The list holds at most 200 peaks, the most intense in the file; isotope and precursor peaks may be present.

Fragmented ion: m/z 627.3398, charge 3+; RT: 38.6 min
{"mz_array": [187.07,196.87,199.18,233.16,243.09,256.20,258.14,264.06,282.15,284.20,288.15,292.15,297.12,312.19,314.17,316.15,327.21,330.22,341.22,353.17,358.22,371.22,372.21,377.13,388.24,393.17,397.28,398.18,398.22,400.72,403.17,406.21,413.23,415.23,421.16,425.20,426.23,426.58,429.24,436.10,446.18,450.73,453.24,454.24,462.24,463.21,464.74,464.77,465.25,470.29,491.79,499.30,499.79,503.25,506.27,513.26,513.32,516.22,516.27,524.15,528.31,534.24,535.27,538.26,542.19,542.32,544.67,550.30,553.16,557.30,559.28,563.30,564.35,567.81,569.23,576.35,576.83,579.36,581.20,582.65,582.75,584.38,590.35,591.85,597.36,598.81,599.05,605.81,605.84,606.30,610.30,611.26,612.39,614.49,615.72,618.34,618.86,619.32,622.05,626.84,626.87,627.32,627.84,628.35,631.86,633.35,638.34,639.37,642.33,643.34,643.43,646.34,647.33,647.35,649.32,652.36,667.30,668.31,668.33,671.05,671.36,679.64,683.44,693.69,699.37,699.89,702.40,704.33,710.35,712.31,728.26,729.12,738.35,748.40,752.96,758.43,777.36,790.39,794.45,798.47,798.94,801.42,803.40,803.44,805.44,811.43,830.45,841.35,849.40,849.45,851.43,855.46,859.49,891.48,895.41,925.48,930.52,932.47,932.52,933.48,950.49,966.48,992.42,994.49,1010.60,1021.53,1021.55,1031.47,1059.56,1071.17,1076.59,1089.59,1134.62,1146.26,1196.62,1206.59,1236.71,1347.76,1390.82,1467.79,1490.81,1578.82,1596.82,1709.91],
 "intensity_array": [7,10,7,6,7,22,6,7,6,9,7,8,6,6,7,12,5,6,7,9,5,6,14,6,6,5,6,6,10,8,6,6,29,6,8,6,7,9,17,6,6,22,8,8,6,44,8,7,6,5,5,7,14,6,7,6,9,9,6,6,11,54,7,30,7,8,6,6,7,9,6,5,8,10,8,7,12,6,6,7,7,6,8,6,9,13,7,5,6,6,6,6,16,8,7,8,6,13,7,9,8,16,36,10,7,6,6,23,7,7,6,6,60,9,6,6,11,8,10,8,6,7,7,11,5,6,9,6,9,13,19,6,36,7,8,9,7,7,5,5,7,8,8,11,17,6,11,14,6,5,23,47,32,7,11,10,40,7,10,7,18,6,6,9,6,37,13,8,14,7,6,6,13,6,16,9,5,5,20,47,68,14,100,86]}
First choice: (cam)-LIEALSHEAIVLAAC(cam)GR
Reliability: 80%
Fragment assignments: 1596.82 y15, 1709.91 y16, 647.33 y6, 534.24 y5, 1467.79 y14, 855.46 y16++, 463.21 y4, 930.52 y9, 1021.53 b9, 859.49 y8, 413.23 b3, 256.20 a2, 950.49 b8, 1196.62 y11, 1578.82 y15-H2O, 1059.56 y10, 598.81 y11++, 1134.62 b10, 803.44 b7-H2O, 567.81 b10++, 284.20 b2, 597.36 b5, 642.33 y12++, 790.39 y15-NH3++, 397.28 internal-AIVL, 446.18 y4-NH3

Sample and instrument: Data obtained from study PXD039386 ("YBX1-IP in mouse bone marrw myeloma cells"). Sample organism: Mus musculus. Sample details: material: bone marrow myeloma cells; treatment: immunoprecipitation with anti-YBX1 antibody; extract: YBX1 immunoprecipitate, in-gel trypsin digest. The digest was prepared with trypsin. Note that the data were acquired on Q Exactive HF with CID fragmentation.